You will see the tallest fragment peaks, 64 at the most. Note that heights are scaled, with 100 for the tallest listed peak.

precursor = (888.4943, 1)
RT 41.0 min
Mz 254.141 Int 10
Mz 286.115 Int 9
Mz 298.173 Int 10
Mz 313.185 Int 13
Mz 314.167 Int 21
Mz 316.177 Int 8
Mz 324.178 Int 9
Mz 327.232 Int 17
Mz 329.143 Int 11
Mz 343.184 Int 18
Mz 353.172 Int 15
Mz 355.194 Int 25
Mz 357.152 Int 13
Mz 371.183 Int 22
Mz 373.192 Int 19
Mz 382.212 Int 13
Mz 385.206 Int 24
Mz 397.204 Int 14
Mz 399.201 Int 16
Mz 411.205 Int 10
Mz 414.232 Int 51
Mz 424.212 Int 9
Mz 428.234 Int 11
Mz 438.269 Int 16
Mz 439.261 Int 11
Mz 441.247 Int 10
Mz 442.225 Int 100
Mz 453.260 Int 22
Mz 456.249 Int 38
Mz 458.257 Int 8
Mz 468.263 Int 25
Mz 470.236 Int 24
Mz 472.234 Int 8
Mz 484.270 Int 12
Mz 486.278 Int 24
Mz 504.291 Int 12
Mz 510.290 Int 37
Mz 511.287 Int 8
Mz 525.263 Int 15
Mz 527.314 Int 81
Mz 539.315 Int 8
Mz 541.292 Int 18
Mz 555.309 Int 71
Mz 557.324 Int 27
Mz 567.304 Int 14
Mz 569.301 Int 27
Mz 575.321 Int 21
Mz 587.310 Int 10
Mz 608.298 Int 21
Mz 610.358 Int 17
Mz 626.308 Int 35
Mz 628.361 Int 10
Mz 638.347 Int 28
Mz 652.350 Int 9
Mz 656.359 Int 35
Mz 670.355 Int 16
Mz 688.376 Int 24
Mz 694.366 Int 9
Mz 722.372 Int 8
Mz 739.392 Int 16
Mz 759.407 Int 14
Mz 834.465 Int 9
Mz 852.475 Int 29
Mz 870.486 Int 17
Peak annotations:
314.167	b3
371.183	int ELAG
385.206	b4
414.232	a5
424.212	b5-H2O
442.225	b5
486.278	y5-H2O
504.291	y5
527.314	a6
555.309	b6
557.324	y6-H2O
575.321	y6
628.361	a7
638.347	b7-H2O
656.359	b7
739.392	b8-H2O
870.486	precursor-H2O
Best hit: AELAGITTL
Confidence: 0.99
Also possible: none close
Mods: none
Formula: C39H69N9O14
Calculated mass: 887.4964 Da
Intensity explained: 43%
Cleavages seen: 5 of 8
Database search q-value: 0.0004
Observed mass: 887.487 Da

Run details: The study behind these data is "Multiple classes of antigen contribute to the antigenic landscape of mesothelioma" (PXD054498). Organism(s): Homo sapiens. Conditions of this sample: material: pleural effusion cells; clinical group: epithelioid malignant pleural mesothelioma; extract: HLA class I peptides (W6/32 immunoprecipitation). Note that the peptides were measured with no protease digestion. The instrument in this experiment was Bruker Daltonics timsTOF series.